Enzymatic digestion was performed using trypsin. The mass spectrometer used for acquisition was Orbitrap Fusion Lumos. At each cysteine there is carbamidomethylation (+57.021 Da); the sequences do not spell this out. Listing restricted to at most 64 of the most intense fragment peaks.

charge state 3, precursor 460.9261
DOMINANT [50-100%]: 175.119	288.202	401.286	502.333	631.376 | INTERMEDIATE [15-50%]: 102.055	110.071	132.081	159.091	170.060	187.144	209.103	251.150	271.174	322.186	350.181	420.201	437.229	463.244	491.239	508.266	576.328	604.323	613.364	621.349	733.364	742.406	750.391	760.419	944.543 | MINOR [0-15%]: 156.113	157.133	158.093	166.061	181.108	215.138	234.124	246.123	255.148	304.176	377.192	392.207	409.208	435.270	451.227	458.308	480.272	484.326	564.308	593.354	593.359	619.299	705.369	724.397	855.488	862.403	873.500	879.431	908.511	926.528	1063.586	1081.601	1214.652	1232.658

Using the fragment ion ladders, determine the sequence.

From precursor m/z 460.9261 and charge 3+, the neutral mass comes to 1379.756 Da.

Take water plus a proton (19.018) as the start and read the y series from the C-terminus:
y1 175.119: +156.101 = R
y2 288.202: +113.083 = L/I
y3 401.286: +113.084 = L/I
y4 502.333: +101.047 = T
y5 631.376: +129.043 = E
y6 760.419: +129.043 = E
y7 873.500: +113.081 = L/I
y8 944.543: +71.043 = A
y9 1081.601: +137.058 = H
What is left from the last y ion to MH+: 299.16 = perhaps L/I + W (order unknown)

b ladder, starting at 1.007 for a proton, read from the N-terminus:
b(n) 437.229: +436.222 = an open gap
b(n) 508.266: +71.037 = A
b(n) 621.349: +113.083 = L/I
b(n) 750.391: +129.042 = E
b(n) 879.431: +129.040 = E

From these steps alone: [299.16 Da]HALEETLLR. Read L as L or I.

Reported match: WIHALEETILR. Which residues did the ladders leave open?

The gap of 299.16 is WI, calculated 299.163.
The whole peptide comes to 1379.756 Da, against 1379.756 measured.

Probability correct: 99%
What each peak is: 102.055 immonium E, 110.071 immonium H, 158.093 y1-NH3, 159.091 immonium W, 175.119 y1, 181.108 int. HA-CO, 187.144 int. TI-CO, 209.103 int. HA, 215.138 int. TI, 251.150 int. IH, 271.174 y2-NH3, 288.202 y2, 322.186 int. IHA, 401.286 y3, 435.270 int. IHAL, 437.229 b3, 451.227 int. HALE, 480.272 a4, 484.326 y4-H2O, 502.333 y4, 508.266 b4, 593.354 a5, 613.364 y5-H2O, 621.349 b5, 631.376 y5, 742.406 y6-H2O, 750.391 b6, 760.419 y6, 855.488 y7-H2O, 873.500 y7, 879.431 b7, 926.528 y8-H2O, 944.543 y8, 1063.586 y9-H2O, 1081.601 y9